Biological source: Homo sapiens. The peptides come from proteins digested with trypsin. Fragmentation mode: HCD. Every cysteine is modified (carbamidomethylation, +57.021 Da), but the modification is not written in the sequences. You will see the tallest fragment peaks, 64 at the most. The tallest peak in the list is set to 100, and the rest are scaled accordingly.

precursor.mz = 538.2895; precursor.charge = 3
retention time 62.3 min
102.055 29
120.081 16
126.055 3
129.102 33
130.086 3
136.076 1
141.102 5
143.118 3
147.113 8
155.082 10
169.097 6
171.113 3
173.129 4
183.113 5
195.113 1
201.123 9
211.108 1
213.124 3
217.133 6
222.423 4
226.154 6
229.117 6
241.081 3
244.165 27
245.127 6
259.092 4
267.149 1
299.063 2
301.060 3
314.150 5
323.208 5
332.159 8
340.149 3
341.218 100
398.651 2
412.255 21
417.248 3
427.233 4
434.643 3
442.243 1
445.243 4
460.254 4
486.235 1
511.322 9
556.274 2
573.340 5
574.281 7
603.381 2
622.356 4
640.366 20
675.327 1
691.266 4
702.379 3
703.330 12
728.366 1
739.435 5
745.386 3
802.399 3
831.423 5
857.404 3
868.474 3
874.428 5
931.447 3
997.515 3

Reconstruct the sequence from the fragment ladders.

Precursor record: m/z 538.2895 | charge 3+ | neutral mass 1611.847 Da.

y fragments, read from the C-terminus, starting with one water and one proton (19.018):
y1 147.113: +128.095 = K
y2 244.165: +97.052 = P
y3 341.218: +97.053 = P
y4 412.255: +71.037 = A
y5 511.322: +99.067 = V
y6 640.366: +129.044 = E
y7 739.435: +99.069 = V
y8 868.474: +129.039 = E
y9 997.515: +129.041 = E
Last y ion to MH+: 615.34 = residues left unassigned

The b series is read from the N-terminus and starts from a proton (1.007):
b ion 745.386: +744.379 = residues left unassigned
b ion 874.428: +129.042 = E

Together the steps give <gap 615.34>EEVEVAPPK, with each open stretch written as its mass.

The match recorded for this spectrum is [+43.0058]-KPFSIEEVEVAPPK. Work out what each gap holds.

[+43.0058]-KPFSI accounts for the 615.34 gap (calc. 615.338).
Peptide mass: 1611.851 Da (calculated).

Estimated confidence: firm
Interpreted peaks: 102.06 [imm E]; 120.08 [imm F]; 129.10 [y1-H2O]; 130.09 [y1-NH3]; 141.10 [int AP-CO]; 147.11 [y1]; 169.10 [int AP]; 171.11 [y3++]; 173.13 [int SI-CO]; 183.11 [int SI-H2O]; 195.11 [int PP]; 201.12 [int SI]; 211.11 [int EV-H2O]; 217.13 [int PF-CO]; 226.15 [y2-H2O]; 229.12 [int EV]; 241.08 [int EE-H2O]; 244.17 [y2]; 245.13 [int PF]; 259.09 [int EE]; 314.15 [int PFS-H2O]; 323.21 [y3-H2O]; 332.16 [int PFS]; 341.22 [y3]; 412.26 [y4]; 445.24 [int PFSI]; 486.24 [b4-NH3]; 511.32 [y5]; 622.36 [y6-H2O]; 640.37 [y6]; 703.33 [int PFSIEE]; 728.37 [b6-NH3]; 739.44 [y7]; 745.39 [b6]; 857.40 [b7-NH3]; 868.47 [y8]; 874.43 [b7]; 997.52 [y9]